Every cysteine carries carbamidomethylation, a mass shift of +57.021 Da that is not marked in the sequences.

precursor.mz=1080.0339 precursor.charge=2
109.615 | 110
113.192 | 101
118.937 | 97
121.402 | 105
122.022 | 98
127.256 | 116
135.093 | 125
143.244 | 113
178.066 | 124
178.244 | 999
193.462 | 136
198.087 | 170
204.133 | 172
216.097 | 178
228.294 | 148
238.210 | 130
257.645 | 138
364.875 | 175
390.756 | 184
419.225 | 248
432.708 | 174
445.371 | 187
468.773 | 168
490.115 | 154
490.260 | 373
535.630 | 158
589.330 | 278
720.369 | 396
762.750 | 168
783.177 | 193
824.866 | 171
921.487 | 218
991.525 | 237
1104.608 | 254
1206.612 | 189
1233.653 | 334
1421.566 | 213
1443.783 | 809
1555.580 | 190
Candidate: VSDQDGNPIELASIMVASQGK [high, 90%]
Modified residues: none
Bond coverage: 9 of 20
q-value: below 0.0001
Precursor neutral mass: 2158.053 Da
Residues whose order the peaks leave open: V1-N7, P8-I9, A12-I14, S18-Q19, G20-K21
Assigned peaks:
ion	m/z
y14+	1443.783
y7+	720.369
y5+	490.260
y12+	1233.653
y6+	589.330
y11+	1104.608
y4+	419.225
y10+	991.525
y2+	204.133

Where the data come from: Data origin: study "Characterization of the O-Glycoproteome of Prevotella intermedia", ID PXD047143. Sampled organism(s): Prevotella intermedia ATCC 25611 = DSM 20706. Sample details: strain: ATCC 25611. The peptides come from proteins digested with trypsin. Run on Orbitrap Fusion Lumos.